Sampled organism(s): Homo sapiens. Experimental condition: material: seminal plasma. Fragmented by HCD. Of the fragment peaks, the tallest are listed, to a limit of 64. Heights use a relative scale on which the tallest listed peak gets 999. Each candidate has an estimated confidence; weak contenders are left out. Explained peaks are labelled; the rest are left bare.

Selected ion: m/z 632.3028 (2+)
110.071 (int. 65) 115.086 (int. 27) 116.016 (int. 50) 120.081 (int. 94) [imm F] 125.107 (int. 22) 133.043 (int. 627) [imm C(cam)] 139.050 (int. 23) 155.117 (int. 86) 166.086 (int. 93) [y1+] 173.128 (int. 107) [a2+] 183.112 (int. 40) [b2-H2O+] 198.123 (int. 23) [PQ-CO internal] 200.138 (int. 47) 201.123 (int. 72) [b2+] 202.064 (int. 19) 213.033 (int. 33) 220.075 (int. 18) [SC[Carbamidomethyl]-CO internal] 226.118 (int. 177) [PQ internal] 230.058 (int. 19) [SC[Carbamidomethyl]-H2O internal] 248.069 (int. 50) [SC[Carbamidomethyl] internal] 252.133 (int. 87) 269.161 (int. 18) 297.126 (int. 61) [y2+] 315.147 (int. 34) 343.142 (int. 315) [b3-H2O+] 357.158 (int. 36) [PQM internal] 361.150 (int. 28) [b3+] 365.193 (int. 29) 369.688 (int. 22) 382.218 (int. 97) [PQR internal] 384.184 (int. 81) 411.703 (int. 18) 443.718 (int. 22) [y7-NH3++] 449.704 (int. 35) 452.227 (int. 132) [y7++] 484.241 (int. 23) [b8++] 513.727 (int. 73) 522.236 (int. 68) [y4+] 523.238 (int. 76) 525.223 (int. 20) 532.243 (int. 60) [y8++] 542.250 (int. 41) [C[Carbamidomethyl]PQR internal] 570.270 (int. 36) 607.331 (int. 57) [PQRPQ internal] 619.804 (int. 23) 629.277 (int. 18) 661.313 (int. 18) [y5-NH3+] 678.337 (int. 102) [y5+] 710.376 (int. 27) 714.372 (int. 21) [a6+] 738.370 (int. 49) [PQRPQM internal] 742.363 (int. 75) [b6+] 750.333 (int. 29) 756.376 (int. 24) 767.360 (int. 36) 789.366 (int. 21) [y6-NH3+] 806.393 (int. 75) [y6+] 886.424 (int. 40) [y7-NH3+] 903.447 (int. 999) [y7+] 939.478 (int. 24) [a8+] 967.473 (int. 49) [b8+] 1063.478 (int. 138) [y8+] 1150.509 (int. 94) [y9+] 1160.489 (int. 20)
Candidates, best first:
#1 LSC[Carbamidomethyl]PQRPQMF, probability 99%
Modifications: carbamidomethylation on C3
Error: +0.8 ppm
Backbone bonds with an ion: 8 of 9
Protein: Mucin-6 (MUC6, Q6W4X9)
Position in protein: 751-760